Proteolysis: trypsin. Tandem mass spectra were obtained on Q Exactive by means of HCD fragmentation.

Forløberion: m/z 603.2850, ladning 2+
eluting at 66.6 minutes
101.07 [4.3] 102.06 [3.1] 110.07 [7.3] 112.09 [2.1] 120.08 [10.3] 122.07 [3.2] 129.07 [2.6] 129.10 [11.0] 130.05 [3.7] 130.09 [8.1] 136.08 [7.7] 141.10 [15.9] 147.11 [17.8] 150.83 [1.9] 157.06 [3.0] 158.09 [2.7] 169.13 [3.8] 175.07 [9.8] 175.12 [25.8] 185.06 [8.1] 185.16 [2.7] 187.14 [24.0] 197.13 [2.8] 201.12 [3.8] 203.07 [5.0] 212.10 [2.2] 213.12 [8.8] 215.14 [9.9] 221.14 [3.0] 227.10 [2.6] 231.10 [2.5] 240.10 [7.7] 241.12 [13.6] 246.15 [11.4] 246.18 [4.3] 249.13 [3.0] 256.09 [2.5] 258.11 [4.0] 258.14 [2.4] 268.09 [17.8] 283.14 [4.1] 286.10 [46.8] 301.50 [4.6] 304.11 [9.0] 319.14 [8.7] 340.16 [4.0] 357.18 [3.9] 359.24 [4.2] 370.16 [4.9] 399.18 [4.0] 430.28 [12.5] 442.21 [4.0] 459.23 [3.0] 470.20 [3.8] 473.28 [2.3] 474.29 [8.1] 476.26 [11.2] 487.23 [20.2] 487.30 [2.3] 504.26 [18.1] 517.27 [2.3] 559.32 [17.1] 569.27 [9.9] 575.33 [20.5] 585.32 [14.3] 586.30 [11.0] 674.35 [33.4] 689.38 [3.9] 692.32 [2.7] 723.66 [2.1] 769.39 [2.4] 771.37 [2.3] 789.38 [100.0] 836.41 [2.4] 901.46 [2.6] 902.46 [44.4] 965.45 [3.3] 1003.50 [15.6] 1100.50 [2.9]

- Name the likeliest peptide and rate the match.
  DSTLDDEAIAR 99%

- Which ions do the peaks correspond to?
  {"immonium E": 102.06, "immonium R-NH3": 112.09, "y1-NH3+": 158.09, "a2+": 175.07, "y1+": 175.12, "b2-H2O+": 185.06, "internal TL-CO": 187.14, "internal TL-H2O": 197.13, "b2+": 203.07, "internal TL": 215.14, "y2+": 246.15, "b3-H2O+": 286.10, "b3+": 304.11, "y3+": 359.24, "b4-H2O+": 399.18, "y4+": 430.28, "y5+": 559.32, "y6+": 674.35, "y7-H2O+": 771.37, "y7+": 789.38, "y8+": 902.46, "y9+": 1003.50}

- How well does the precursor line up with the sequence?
  Compared with the calculated m/z (603.2859), the error amounts to -1.4 ppm.